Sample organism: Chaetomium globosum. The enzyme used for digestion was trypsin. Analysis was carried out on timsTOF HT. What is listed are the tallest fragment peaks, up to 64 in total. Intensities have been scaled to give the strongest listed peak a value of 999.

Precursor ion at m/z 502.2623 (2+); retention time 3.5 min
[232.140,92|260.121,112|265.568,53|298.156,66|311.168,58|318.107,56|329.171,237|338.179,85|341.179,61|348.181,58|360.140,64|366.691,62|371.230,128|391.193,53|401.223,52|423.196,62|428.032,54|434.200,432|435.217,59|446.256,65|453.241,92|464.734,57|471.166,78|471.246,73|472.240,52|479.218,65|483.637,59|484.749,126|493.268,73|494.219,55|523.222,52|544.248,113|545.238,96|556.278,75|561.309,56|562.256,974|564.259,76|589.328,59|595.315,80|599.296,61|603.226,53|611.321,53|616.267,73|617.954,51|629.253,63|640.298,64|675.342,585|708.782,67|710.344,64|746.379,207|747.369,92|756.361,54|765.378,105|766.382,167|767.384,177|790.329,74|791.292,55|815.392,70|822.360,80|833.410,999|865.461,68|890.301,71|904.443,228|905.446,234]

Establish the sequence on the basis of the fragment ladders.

Precursor at m/z 502.2623 and 2+, hence neutral mass 1002.510 Da.

y ions: C-terminus first, starting mass water plus a proton (19.018):
y2 232.140: +213.122 = perhaps G + R, or N + V (order unknown)
y4 434.200: +202.060 = perhaps A + M, or C + V, or D + S (order unknown)
y5 562.256: +128.056 = Q
y6 675.342: +113.086 = L/I
y7 746.379: +71.037 = A
y8 833.410: +87.031 = S
y9 904.443: +71.033 = A
What remains between the final y ion and the whole peptide (MH+)? 99.07 = V

Partial sequence: VASALQ<gap 202.060><gap 213.122>. Leu and Ile weigh the same, so both are written L.

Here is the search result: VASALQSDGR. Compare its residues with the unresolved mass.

SD weighs 202.059, for the gap of 202.060.
GR weighs 213.123, for the gap of 213.122.
The whole peptide comes to 1002.509 Da, against 1002.510 measured.

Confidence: confident
Peak labels: 232.140: y2; 311.168: b4-H2O; 329.171: y6-H2O^2; 338.179: y6^2; 434.200: y4; 544.248: y5-H2O; 562.256: y5; 675.342: y6; 746.379: y7; 815.392: y8-H2O; 833.410: y8; 904.443: y9; 905.446: y9 iso1